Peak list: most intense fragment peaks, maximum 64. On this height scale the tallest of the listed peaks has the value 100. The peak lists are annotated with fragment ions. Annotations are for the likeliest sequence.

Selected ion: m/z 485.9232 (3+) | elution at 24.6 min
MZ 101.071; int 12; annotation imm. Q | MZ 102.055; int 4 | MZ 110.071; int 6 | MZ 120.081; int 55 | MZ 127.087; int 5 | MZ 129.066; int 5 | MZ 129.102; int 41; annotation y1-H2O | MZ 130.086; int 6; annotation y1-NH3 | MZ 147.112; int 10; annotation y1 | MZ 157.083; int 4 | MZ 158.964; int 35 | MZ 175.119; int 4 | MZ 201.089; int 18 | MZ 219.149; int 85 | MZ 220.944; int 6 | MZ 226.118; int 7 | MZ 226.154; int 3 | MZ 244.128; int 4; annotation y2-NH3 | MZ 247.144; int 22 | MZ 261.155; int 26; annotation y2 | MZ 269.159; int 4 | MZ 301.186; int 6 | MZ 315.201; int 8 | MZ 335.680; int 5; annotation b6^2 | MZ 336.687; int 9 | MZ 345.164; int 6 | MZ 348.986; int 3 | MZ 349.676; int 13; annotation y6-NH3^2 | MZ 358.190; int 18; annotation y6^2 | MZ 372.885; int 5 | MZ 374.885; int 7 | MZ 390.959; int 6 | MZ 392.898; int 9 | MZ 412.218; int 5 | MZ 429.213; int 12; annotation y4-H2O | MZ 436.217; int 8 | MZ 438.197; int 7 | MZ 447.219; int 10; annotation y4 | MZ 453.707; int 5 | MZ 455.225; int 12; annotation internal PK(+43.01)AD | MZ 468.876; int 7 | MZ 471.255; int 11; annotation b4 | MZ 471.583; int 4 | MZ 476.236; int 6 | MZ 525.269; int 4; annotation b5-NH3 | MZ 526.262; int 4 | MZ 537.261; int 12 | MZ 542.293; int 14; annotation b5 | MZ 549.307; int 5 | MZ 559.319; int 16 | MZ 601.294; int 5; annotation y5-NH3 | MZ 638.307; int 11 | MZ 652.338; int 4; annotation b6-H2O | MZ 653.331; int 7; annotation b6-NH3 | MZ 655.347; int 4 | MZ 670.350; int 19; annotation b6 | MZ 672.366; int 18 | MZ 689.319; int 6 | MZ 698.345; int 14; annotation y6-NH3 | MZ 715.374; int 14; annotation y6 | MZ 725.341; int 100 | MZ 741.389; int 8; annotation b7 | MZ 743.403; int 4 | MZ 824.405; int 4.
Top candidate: KLNDAQAPK(+43.01)ADNK (probable, 90%)
Modified residues: carbamylation on K9
Theoretical neutral mass: 1454.7478 Da
Precursor mass error: +0.0 ppm
Matched intensity: 33%
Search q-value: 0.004
Protein's organism: Staphylococcus aureus

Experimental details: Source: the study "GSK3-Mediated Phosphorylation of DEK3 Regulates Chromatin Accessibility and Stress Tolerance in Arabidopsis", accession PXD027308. In terms of species, the sample is from Arabidopsis thaliana. Sample details: material: seedling nuclei; time: 10 days old; treatment: GFP immunoprecipitation; extract: anti-GFP pull-down of cross-linked nuclear extract. The protease used was trypsin. Data were collected with HCD fragmentation on Q Exactive.